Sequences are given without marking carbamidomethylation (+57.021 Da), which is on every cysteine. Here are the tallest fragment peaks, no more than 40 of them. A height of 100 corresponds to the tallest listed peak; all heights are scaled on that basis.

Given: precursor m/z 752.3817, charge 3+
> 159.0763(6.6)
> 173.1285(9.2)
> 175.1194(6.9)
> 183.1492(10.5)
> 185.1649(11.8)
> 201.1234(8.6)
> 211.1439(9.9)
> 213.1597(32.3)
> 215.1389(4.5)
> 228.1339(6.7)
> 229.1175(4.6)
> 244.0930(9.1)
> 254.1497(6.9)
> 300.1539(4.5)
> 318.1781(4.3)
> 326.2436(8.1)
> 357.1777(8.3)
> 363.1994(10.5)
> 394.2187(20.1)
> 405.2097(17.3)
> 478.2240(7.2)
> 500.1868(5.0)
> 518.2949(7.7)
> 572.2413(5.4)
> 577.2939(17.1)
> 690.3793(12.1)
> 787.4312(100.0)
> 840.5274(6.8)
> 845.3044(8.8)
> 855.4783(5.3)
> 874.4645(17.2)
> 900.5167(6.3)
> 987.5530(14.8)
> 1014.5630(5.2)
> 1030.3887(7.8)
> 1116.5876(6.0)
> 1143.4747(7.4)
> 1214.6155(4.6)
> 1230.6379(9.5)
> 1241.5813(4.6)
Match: VLLPCNQTEDANLPLVDSTR (99%)
Mods: only the fixed ones
Elemental formula: C95H159N27O34S
Monoisotopic mass: 2254.1263 Da
Share of listed intensity explained: 59%
Cleavages seen: 10 of 19
Source protein: Uncharacterized protein (GL50803_0016312, A8BZ88)
Organism: Giardia intestinalis
Measured neutral mass: 2254.123 Da
Order not fixed by the main ion series: V1-L2, P4-A11, S18-T19
Fragment matches: 175.1194 y1; 183.1492 LP-CO internal; 185.1649 a2; 211.1439 LP internal; 213.1597 b2; 228.1339 NL internal; 326.2436 b3; 363.1994 y3; 394.2187 y7 2+; 478.2240 y4; 577.2939 y5; 690.3793 y6; 787.4312 y7; 900.5167 y8; 1014.5630 y9; 1241.5813 b11

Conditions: The sample material stems from Giardia lamblia ATCC 50803. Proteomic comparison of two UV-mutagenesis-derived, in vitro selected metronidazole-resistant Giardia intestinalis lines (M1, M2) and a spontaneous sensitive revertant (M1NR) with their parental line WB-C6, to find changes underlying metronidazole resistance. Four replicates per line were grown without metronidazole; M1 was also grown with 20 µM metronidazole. Experimental condition: material: trophozoite cells; medium: TYI-S-33; strain: WB-C6; genotype: parental, metronidazole sensitive. The protein sample was treated with trypsin for digestion. Setup: Q Exactive Plus, HCD.